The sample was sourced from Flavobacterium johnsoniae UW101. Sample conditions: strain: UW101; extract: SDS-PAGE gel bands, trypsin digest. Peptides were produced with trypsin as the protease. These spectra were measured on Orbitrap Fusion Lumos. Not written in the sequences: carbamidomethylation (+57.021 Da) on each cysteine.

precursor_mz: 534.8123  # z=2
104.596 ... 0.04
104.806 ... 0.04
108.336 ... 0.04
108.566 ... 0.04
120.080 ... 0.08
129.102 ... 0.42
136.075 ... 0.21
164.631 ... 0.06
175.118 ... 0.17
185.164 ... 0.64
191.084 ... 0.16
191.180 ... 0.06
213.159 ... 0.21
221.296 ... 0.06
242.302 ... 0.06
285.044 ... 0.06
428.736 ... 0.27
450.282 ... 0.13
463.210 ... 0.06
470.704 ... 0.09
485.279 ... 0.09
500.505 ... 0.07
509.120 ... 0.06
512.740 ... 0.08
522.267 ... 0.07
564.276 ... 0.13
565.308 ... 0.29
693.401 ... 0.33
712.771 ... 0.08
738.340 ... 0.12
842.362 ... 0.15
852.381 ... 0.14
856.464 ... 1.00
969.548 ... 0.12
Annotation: 175.118: y1, 450.282: y3, 565.308: y4, 693.401: y5, 856.464: y6, 428.736: y6++, 969.548: y7, 485.279: y7++, 213.159: b2, 185.164: a2, 120.080: F immonium, 136.075: Y immonium
Peptide candidates:
- VIYKDFKR (confidence 0.99)
Elemental formula: C51H81N13O12
Theoretical neutral mass: 1067.6128 Da
Error: -2.5 ppm
Backbone bonds with an ion: 6 of 7
Precursor neutral mass: 1067.610 Da
Order taken from the database: F6-K7